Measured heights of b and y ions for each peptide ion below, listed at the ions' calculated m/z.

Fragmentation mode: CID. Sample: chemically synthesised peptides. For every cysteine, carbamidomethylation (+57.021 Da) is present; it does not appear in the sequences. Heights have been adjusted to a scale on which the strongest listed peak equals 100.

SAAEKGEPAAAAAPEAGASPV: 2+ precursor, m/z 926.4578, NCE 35
302.171 <3> "y(3)"
430.230 <2> "y(5)"
487.251 <2> "b(5)"
501.267 <7> "y(6)"
673.315 <30> "b(7)"
711.847 <1> "b(16)(2+)"
727.362 <100> "y(8)"
740.357 <3> "b(17)(2+)"
770.368 <3> "b(8)"
775.876 <9> "b(18)(2+)"
798.399 <40> "y(9)"
811.905 <8> "y(18)(2+)"
819.392 <65> "b(19)(2+)"
841.405 <10> "b(9)"
867.918 <3> "b(20)(2+)"
869.436 <21> "y(10)"
912.442 <15> "b(10)"
940.473 <8> "y(11)"
983.479 <21> "b(11)"
1011.511 <7> "y(12)"
1054.516 <46> "b(12)"
1125.553 <97> "b(13)"
1179.600 <30> "y(14)"
1351.649 <10> "b(15)"
1365.664 <3> "y(16)"
1422.686 <7> "b(16)"
1479.707 <2> "b(17)"
1550.745 <10> "b(18)"
1637.777 <17> "b(19)"

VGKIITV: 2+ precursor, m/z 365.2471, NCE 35
118.086 <25> "y(1)"
157.097 <9> "b(2)"
219.134 <52> "y(2)"
285.192 <6> "b(3)"
287.202 <3> "y(5)(2+)"
306.708 <29> "b(6)(2+)"
315.713 <2> "y(6)(2+)"
332.218 <5> "y(3)"
398.276 <8> "b(4)"
445.302 <3> "y(4)"
511.360 <58> "b(5)"
573.397 <24> "y(5)"
612.408 <100> "b(6)"
630.419 <62> "y(6)"

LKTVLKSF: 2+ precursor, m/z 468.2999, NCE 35
166.086 <10> "y(1)"
242.186 <43> "b(2)"
253.118 <11> "y(2)"
343.234 <6> "b(3)"
347.710 <1> "y(6)(2+)"
381.213 <10> "y(3)"
385.760 <11> "b(7)(2+)"
411.758 <20> "y(7)(2+)"
442.302 <13> "b(4)"
494.297 <13> "y(4)"
555.386 <7> "b(5)"
593.366 <16> "y(5)"
683.481 <14> "b(6)"
694.413 <100> "y(6)"
770.513 <6> "b(7)"
822.508 <1> "y(7)"

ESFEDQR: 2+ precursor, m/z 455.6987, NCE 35
175.119 <16> "y(1)"
217.082 <4> "b(2)"
303.178 <45> "y(2)"
347.661 <36> "y(5)(2+)"
418.204 <100> "y(3)"
547.247 <36> "y(4)"
608.220 <15> "b(5)"
694.315 <11> "y(5)"

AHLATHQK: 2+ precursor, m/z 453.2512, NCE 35
147.113 <7> "y(1)"
209.103 <70> "b(2)"
257.143 <7> "y(4)(2+)"
275.171 <11> "y(2)"
292.661 <6> "y(5)(2+)"
322.187 <28> "b(3)"
380.198 <11> "b(7)(2+)"
393.224 <17> "b(4)"
412.230 <7> "y(3)"
417.733 <48> "y(7)(2+)"
494.272 <6> "b(5)"
513.278 <13> "y(4)"
584.315 <52> "y(5)"
631.331 <13> "b(6)"
697.399 <100> "y(6)"
759.390 <17> "b(7)"

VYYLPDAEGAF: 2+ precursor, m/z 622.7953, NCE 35
237.123 <2> "y(2)"
263.139 <7> "b(2)"
294.145 <4> "y(3)"
423.187 <15> "y(4)"
426.202 <30> "b(3)"
494.225 <6> "y(5)"
539.286 <69> "b(4)"
609.251 <7> "y(6)"
636.339 <3> "b(5)"
706.304 <100> "y(7)"
751.366 <3> "b(6)"
819.388 <10> "y(8)"
822.403 <12> "b(7)"
951.446 <11> "b(8)"
982.452 <2> "y(9)"
1008.467 <5> "b(9)"
1079.504 <36> "b(10)"

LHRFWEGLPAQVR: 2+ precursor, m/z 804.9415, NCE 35
251.150 <9> "b(2)"
274.187 <1> "y(2)"
402.246 <2> "y(3)"
407.251 <13> "b(3)"
435.246 <1> "y(8)(2+)"
463.735 <2> "b(7)(2+)"
473.283 <2> "y(4)"
520.277 <4> "b(8)(2+)"
528.285 <3> "y(9)(2+)"
554.320 <8> "b(4)"
568.804 <2> "b(9)(2+)"
570.336 <33> "y(5)"
601.819 <2> "y(10)(2+)"
604.322 <4> "b(10)(2+)"
668.352 <11> "b(11)(2+)"
679.870 <24> "y(11)(2+)"
683.420 <10> "y(6)"
717.886 <6> "b(12)(2+)"
740.399 <100> "b(5)"
748.399 <8> "y(12)(2+)"
869.484 <70> "y(8)"
926.463 <6> "b(7)"
1039.547 <44> "b(8)"
1055.563 <24> "y(9)"
1136.600 <1> "b(9)"
1202.632 <41> "y(10)"
1207.637 <8> "b(10)"
1335.696 <8> "b(11)"
1434.764 <15> "b(12)"

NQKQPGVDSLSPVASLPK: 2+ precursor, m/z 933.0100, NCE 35
371.204 <5> "b(3)"
444.282 <2> "y(4)"
499.262 <33> "b(4)"
499.798 <9> "y(10)(2+)"
515.319 <2> "y(5)"
711.440 <8> "y(7)"
747.912 <2> "y(15)(2+)"
752.405 <4> "b(7)"
754.889 <2> "b(15)(2+)"
798.472 <8> "y(8)"
811.431 <2> "b(16)(2+)"
811.959 <22> "y(16)(2+)"
859.957 <1> "b(17)(2+)"
867.432 <12> "b(8)"
875.989 <2> "y(17)(2+)"
911.556 <8> "y(9)"
998.588 <18> "y(10)"
1067.548 <3> "b(10)"
1113.615 <13> "y(11)"
1154.580 <4> "b(11)"
1212.683 <2> "y(12)"
1269.705 <3> "y(13)"
1350.701 <2> "b(13)"
1366.758 <100> "y(14)"
1421.738 <2> "b(14)"
1494.816 <7> "y(15)"
1508.770 <1> "b(15)"
1621.854 <7> "b(16)"
1622.911 <8> "y(16)"

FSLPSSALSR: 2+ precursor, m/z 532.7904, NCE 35
235.108 <5> "b(2)"
262.151 <2> "y(2)"
348.192 <5> "b(3)"
359.198 <16> "y(7)(2+)"
375.235 <2> "y(3)"
415.740 <29> "y(8)(2+)"
446.272 <2> "y(4)"
620.336 <4> "y(6)"
717.389 <100> "y(7)"
830.473 <11> "y(8)"
917.505 <2> "y(9)"

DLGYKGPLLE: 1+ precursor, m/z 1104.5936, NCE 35
449.203 <13> "b(4)"
471.281 <4> "y(4)"
528.303 <13> "y(5)"
577.298 <8> "b(5)"
634.320 <27> "b(6)"
656.398 <39> "y(6)"
731.372 <2> "b(7)"
819.461 <12> "y(7)"
844.456 <18> "b(8)"
876.483 <23> "y(8)"
957.540 <100> "b(9)"
989.567 <74> "y(9)"